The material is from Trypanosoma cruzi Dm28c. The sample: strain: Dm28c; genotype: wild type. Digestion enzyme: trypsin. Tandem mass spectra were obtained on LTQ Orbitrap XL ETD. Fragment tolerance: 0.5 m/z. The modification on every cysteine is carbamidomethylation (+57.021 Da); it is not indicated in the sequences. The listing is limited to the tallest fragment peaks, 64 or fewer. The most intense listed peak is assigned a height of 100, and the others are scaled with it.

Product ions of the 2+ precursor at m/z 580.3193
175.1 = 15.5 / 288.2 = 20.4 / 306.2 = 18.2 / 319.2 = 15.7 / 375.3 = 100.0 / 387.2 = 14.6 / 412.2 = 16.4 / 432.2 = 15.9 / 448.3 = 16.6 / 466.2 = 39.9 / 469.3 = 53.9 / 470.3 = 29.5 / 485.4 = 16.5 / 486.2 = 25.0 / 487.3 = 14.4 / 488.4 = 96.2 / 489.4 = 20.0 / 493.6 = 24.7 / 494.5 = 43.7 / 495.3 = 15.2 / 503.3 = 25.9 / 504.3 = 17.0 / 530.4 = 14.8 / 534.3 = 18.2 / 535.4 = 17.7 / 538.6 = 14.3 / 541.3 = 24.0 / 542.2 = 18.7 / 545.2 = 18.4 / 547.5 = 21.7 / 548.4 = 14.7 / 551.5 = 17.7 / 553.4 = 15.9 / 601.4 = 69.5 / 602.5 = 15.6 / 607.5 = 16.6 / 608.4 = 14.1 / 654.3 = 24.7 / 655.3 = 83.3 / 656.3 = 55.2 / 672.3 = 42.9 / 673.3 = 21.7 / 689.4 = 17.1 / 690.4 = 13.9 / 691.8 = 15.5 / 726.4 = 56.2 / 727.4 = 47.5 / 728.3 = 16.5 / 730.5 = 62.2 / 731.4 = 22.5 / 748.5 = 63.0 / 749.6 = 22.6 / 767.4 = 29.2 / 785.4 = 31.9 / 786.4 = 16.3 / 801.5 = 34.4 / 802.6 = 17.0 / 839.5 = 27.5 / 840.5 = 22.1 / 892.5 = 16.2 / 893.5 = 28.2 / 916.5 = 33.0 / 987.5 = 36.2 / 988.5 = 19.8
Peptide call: ATADAEILSLR [99%]
Precursor error: -0.3 ppm
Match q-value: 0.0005
Organism: Trypanosoma cruzi
Assignments:
175.1 → y1
288.2 → y2
375.3 → y3
412.2 → b5-H2O
488.4 → y4
489.4 → y4 M+1
494.5 → y9++
541.3 → b6-H2O
601.4 → y5
602.5 → y5 M+1
654.3 → b7-H2O
672.3 → b7
673.3 → b7 M+1
730.5 → y6
731.4 → y6 M+1
767.4 → b8-H2O
785.4 → b8
786.4 → b8 M+1
801.5 → y7
802.6 → y7 M+1
916.5 → y8
987.5 → y9
988.5 → y9 M+1